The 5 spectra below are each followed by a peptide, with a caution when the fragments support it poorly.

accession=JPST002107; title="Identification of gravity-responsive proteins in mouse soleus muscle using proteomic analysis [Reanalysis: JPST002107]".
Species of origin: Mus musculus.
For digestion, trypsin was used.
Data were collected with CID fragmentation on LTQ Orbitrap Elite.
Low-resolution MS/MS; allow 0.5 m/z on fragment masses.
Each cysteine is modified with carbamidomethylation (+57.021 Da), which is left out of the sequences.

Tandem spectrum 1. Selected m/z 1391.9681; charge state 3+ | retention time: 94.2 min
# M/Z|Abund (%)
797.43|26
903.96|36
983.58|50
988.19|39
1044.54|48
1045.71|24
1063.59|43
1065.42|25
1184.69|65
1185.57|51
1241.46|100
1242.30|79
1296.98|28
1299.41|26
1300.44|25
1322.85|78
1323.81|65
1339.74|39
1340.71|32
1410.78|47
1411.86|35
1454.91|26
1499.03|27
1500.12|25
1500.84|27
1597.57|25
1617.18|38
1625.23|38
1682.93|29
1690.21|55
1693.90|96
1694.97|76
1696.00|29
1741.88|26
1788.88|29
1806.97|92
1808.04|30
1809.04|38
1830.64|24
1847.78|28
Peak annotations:
mz,ion
797.43,b7
903.96,b16²⁺
983.58,y8
988.19,b18²⁺
1063.59,b9
1184.69,y21²⁺
1241.46,y22²⁺
1322.85,y35³⁺
1339.74,y11
1340.71,y11 iso1
1410.78,b12
1411.86,b12 iso1
1454.91,y12
1499.03,y27²⁺
1625.23,y29²⁺
1682.93,y14
1693.90,b15
1694.97,b15 iso1
1788.88,b16-H2O
1806.97,b16
1808.04,b16 iso1
Best match: AHCLSEVEHDTMPADLPAIAADFVEDQEVCKNYAEAK [good]
Calculated mass: 4172.8765 Da | Bonds covered: 13 of 36 | Stretches of unproven order: A1-H2, C3-V7, T11-M12, P13-D15, P17-A18, I19-F23, V24-E25, Q27-V29, C30-K37

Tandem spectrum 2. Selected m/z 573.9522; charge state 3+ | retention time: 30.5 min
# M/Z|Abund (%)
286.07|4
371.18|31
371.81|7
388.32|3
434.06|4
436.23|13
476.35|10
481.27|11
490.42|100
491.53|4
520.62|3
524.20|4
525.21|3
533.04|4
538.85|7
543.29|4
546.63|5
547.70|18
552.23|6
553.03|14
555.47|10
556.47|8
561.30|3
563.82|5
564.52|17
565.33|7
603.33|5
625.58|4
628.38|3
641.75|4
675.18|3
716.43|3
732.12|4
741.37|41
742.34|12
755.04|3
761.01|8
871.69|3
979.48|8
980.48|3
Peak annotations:
mz,ion
371.18,b3
481.27,y9-H2O²⁺
490.42,y9²⁺
628.38,b6
741.37,b7
742.34,b7 iso1
979.48,y9
980.48,y9 iso1
Best match: QNKAEGLGMVTEEGTR [speculative]

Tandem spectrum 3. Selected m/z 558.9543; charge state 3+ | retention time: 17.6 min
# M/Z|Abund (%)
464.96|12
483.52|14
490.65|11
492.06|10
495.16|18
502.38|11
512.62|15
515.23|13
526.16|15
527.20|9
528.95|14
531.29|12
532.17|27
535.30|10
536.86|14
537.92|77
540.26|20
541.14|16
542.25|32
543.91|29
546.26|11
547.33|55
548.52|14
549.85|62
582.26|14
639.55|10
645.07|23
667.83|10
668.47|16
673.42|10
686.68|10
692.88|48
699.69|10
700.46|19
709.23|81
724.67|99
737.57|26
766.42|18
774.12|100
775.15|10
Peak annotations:
mz,ion
582.26,y10²⁺
639.55,y11²⁺
667.83,y12²⁺
724.67,y13²⁺
774.12,y14²⁺
Best match: KVLGNPSNEEM[+15.9949]NAKK [firm]
Calculated mass: 1673.8407 Da | Bonds covered: 5 of 14 | Stretches of unproven order: P6-K15

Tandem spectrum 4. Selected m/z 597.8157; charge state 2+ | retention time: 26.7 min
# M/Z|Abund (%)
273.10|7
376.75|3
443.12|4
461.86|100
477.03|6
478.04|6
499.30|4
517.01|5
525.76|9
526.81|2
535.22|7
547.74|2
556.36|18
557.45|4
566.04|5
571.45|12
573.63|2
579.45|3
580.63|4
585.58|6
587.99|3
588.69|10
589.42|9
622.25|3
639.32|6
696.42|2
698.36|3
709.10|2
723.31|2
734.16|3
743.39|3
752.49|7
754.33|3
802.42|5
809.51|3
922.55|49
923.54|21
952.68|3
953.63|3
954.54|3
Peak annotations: nothing assigned
Best match: no reliable match

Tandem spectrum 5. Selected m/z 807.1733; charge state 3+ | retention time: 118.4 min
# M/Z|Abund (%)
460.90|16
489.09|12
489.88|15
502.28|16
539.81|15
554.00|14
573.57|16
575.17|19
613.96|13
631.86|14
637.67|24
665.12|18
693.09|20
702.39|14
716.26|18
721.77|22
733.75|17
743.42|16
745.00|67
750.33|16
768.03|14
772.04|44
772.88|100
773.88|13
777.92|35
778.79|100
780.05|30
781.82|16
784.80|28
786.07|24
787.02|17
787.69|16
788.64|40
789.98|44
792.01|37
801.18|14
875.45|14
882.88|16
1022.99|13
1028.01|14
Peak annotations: nothing assigned
Best match: no peptide assigned